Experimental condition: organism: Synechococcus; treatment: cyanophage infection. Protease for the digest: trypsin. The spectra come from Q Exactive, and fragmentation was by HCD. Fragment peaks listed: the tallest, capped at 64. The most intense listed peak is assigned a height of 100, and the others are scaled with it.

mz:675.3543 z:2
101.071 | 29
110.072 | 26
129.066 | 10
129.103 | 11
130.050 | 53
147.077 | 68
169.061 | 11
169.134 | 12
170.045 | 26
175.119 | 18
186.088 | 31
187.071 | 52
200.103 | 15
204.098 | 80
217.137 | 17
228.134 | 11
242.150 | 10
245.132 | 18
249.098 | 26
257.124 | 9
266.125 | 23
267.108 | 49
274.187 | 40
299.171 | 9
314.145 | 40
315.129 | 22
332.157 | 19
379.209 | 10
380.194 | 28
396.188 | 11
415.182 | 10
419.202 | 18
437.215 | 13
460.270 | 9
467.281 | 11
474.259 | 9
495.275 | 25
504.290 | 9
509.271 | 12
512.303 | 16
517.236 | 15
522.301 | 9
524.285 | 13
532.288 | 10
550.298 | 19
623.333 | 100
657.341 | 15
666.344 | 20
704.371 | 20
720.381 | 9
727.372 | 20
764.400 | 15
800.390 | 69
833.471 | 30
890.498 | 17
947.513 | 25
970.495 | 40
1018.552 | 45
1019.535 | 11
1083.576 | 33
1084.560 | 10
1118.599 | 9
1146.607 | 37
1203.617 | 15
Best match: IMIHQPLGGAQGQ 0.99
Theoretical neutral mass: 1348.6922 Da | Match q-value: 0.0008 | Precursor neutral mass: 1348.694 Da | Specificity: one end was not made by the enzyme
Matched peaks:
| m/z | ion |
|---|---|
| 623.333 | b5 |
| 204.098 | y2 |
| 147.077 | y1 |
| 130.050 | y1-NH3 |
| 187.071 | y2-NH3 |
| 1018.552 | b10 |
| 314.145 | y3-H2O |
| 1146.607 | b11 |
| 186.088 | y2-H2O |
| 833.471 | b7 |
| 101.071 | immonium Q |
| 110.072 | immonium H |
| 495.275 | b4 |
| 947.513 | b9 |
| 266.125 | internal-HQ |
| 315.129 | y3-NH3 |
| 666.344 | precursor-H2O 2+ |
| 727.372 | y8 |
| 332.157 | y3 |
| 245.132 | b2 |
| 890.498 | b8 |
| 217.137 | a2 |
| 200.103 | internal-AQ |
| 517.236 | y6 |
| 524.285 | internal-PLGGAQ |
| 228.134 | internal-LGG |
| 467.281 | a4 |
| 129.066 | y1-H2O |
| 379.209 | internal-IHQ |
| 299.171 | internal-LGGA |
| 257.124 | internal-GAQ |
| 720.381 | b6 |
| 474.259 | b9 2+ |